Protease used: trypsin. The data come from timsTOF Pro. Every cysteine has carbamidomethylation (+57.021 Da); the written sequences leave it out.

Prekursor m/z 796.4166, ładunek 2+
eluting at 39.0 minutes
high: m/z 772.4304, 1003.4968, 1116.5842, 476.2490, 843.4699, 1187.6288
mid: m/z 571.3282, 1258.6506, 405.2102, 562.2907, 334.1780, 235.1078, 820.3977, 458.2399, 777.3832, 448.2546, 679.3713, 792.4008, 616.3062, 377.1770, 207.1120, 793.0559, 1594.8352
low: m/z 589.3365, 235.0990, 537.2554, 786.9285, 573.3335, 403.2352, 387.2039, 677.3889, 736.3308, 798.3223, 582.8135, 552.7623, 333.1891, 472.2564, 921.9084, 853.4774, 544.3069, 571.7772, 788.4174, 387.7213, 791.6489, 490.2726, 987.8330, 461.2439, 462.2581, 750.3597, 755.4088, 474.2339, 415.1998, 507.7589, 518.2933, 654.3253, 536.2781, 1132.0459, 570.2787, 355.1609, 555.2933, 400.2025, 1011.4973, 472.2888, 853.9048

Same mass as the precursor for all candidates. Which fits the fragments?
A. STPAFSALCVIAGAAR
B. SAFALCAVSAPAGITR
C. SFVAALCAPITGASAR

Answer C: SFVAALCAPITGASAR. Per candidate, the matched b and y ions number 0 for A, 4 for B and 16 for C.

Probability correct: 0.99
Identified fragments: y8 (772.4304) | y10 (1003.4968) | y11 (1116.5842) | b5 (476.2490) | y9 (843.4699) | y12 (1187.6288) | b6-18 (571.3282) | y13 (1258.6506) | b4 (405.2102) | y6 (562.2907) | b3 (334.1780) | b2 (235.1078) | b8 (820.3977) | b5-18 (458.2399) | a5 (448.2546) | y14^2 (679.3713) | a2 (207.1120) | b6 (589.3365) | b4-18 (387.2039) | y3 (333.1891) | y5 (461.2439) | y8-17 (755.4088)